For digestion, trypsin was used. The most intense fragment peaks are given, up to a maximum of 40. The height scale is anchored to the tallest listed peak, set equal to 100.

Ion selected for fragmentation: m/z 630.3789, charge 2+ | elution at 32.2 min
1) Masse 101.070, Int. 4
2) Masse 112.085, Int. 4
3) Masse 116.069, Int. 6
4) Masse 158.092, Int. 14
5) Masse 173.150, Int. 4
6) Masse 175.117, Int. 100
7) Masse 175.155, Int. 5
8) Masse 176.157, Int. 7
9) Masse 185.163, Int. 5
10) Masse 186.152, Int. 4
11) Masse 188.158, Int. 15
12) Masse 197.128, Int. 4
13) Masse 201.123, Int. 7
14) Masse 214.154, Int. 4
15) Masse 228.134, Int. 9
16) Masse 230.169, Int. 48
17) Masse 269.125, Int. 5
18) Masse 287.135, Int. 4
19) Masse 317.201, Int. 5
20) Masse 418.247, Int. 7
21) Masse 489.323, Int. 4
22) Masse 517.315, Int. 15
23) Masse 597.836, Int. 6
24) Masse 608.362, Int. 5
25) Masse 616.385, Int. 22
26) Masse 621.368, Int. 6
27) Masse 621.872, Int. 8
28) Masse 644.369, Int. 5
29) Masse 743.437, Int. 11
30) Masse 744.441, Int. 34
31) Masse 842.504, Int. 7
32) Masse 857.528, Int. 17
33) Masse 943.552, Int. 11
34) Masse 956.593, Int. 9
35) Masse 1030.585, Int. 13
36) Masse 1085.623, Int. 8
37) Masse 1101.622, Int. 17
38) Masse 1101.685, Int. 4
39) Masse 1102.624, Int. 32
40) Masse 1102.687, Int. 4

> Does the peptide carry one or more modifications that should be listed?
Yes. The peptide carries the following: a TMT 6/10/11-plex tag on the N-terminus.

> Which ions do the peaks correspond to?
175.117,y1
230.169,tag ion
744.441,b5
616.385,b4
857.528,b6
517.315,b3
158.092,y1-NH3
743.437,y6
943.552,y8
956.593,b7
228.134,VQ internal
621.872,p-H2O(2+) M+1
418.247,b2
201.123,TV internal
842.504,y7
621.368,p-H2O(2+)
317.201,b1
644.369,y5
112.085,imm(R-NH3)
287.135,y2-NH3
489.323,a3
101.070,imm(Q)

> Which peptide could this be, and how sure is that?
{"(tmt)-STVVQLVER": "99%"}

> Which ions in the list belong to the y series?
y1, y5, y6, y7 and y8.

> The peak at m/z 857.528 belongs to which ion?
The ion b6 accounts for m/z 857.528: the first 6 residues (STVVQL), charge 1+.

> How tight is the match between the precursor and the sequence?
Theory gives m/z 630.3797; the error is then -1.2 ppm.